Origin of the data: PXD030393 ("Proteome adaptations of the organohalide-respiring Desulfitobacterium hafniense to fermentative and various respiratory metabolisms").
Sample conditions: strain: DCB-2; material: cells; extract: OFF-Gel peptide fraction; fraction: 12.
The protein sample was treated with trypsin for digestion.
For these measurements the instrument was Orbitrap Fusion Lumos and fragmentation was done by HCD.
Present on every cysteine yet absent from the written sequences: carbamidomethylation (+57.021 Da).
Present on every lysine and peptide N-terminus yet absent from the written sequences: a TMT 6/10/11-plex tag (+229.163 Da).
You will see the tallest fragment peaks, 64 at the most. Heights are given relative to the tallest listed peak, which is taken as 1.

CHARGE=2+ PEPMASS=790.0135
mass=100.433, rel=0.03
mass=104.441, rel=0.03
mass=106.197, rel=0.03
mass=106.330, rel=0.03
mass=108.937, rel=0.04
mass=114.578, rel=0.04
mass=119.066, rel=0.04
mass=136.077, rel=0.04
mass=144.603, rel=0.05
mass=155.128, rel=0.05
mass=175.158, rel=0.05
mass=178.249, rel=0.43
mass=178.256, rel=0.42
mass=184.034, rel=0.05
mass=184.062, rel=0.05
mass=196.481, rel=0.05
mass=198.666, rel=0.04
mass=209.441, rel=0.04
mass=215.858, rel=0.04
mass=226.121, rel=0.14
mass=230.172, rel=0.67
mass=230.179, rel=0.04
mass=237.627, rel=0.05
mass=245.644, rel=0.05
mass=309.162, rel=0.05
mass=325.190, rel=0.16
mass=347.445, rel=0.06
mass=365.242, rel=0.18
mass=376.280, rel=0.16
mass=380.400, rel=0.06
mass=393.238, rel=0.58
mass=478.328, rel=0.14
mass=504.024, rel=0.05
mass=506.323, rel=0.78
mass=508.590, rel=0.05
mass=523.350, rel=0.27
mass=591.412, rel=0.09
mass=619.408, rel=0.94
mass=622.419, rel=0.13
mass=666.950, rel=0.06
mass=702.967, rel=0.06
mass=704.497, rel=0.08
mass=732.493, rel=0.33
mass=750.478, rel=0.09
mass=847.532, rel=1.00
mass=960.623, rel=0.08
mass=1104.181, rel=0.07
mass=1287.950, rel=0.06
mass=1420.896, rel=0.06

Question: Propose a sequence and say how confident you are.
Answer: YIIIPQVFK
Match probability: 0.99

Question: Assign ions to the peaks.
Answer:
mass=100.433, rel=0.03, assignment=n/a
mass=104.441, rel=0.03, assignment=n/a
mass=106.197, rel=0.03, assignment=n/a
mass=106.330, rel=0.03, assignment=n/a
mass=108.937, rel=0.04, assignment=n/a
mass=114.578, rel=0.04, assignment=n/a
mass=119.066, rel=0.04, assignment=n/a
mass=136.077, rel=0.04, assignment=Y immonium
mass=144.603, rel=0.05, assignment=n/a
mass=155.128, rel=0.05, assignment=n/a
mass=175.158, rel=0.05, assignment=n/a
mass=178.249, rel=0.43, assignment=n/a
mass=178.256, rel=0.42, assignment=n/a
mass=184.034, rel=0.05, assignment=n/a
mass=184.062, rel=0.05, assignment=n/a
mass=196.481, rel=0.05, assignment=n/a
mass=198.666, rel=0.04, assignment=n/a
mass=209.441, rel=0.04, assignment=n/a
mass=215.858, rel=0.04, assignment=n/a
mass=226.121, rel=0.14, assignment=int. PQ
mass=230.172, rel=0.67, assignment=intact tag
mass=230.179, rel=0.04, assignment=n/a
mass=237.627, rel=0.05, assignment=n/a
mass=245.644, rel=0.05, assignment=n/a
mass=309.162, rel=0.05, assignment=n/a
mass=325.190, rel=0.16, assignment=int. PQV
mass=347.445, rel=0.06, assignment=n/a
mass=365.242, rel=0.18, assignment=a1
mass=376.280, rel=0.16, assignment=y1
mass=380.400, rel=0.06, assignment=n/a
mass=393.238, rel=0.58, assignment=b1
mass=478.328, rel=0.14, assignment=a2
mass=504.024, rel=0.05, assignment=n/a
mass=506.323, rel=0.78, assignment=b2
mass=508.590, rel=0.05, assignment=n/a
mass=523.350, rel=0.27, assignment=y2
mass=591.412, rel=0.09, assignment=a3
mass=619.408, rel=0.94, assignment=b3
mass=622.419, rel=0.13, assignment=y3
mass=666.950, rel=0.06, assignment=n/a
mass=702.967, rel=0.06, assignment=n/a
mass=704.497, rel=0.08, assignment=a4
mass=732.493, rel=0.33, assignment=b4
mass=750.478, rel=0.09, assignment=y4
mass=847.532, rel=1.00, assignment=y5
mass=960.623, rel=0.08, assignment=y6
mass=1104.181, rel=0.07, assignment=n/a
mass=1287.950, rel=0.06, assignment=n/a
mass=1420.896, rel=0.06, assignment=n/a